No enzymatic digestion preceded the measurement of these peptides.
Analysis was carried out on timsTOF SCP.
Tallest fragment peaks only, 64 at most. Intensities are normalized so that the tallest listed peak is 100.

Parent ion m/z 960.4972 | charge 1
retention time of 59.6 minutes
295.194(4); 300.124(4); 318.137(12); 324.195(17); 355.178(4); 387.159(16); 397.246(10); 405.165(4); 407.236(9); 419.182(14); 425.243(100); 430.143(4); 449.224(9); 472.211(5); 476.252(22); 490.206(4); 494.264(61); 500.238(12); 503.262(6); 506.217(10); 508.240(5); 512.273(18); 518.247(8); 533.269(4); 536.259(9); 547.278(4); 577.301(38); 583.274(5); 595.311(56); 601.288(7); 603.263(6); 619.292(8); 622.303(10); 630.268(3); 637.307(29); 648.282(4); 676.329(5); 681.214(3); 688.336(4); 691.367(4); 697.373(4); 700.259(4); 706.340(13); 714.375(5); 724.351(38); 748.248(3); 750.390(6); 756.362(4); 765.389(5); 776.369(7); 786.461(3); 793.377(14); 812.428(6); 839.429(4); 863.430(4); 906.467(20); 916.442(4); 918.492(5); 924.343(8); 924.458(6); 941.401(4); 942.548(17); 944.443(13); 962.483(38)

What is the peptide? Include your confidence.
[Gln->pyro-Glu]-QVLTSTESL
Est. probability: 99%

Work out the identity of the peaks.
324.195: b3, 397.246: a4, 405.165: int(STES), 407.236: b4-H2O, 419.182: int(TSTE), 425.243: b4, 449.224: y4, 494.264: b5-H2O, 512.273: b5, 518.247: y5-H2O, 536.259: y5, 595.311: b6-H2O, 619.292: y6-H2O, 637.307: y6, 724.351: b7-H2O, 750.390: y7